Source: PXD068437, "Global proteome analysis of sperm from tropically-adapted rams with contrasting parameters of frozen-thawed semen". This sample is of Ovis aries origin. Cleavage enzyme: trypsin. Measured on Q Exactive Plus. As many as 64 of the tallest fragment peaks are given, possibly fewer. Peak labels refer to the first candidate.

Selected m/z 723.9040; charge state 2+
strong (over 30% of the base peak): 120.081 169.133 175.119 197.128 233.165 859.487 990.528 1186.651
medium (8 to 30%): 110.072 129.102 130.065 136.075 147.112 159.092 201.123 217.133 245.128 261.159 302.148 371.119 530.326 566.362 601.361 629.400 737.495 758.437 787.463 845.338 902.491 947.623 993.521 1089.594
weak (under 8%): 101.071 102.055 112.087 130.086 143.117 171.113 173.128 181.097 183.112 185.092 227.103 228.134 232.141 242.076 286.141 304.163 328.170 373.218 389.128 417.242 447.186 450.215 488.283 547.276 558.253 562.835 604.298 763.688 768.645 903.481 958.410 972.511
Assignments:
y1 +R	175.12
y2 +E	304.16
y3 +L	417.24
y4 +L	530.33
y5 +V	629.40
y6 +E	758.44
y7 +T	859.49
y8 +M	990.53
y9 +V	1089.59
y10 +P	1186.65
b2 +FL	261.16
y8-H2O	972.51
a2	233.17
int PV-CO	169.13
int PV	197.13
int PVM	328.17
imm E	102.06
imm R-NH3	112.09
imm F	120.08
Putative peptide: FLPVMTEVLLER (confident)
Calculated monoisotopic mass: 1445.7952 Da; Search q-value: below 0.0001; Measured neutral mass: 1445.793 Da; Stretches of unproven order: F1-L2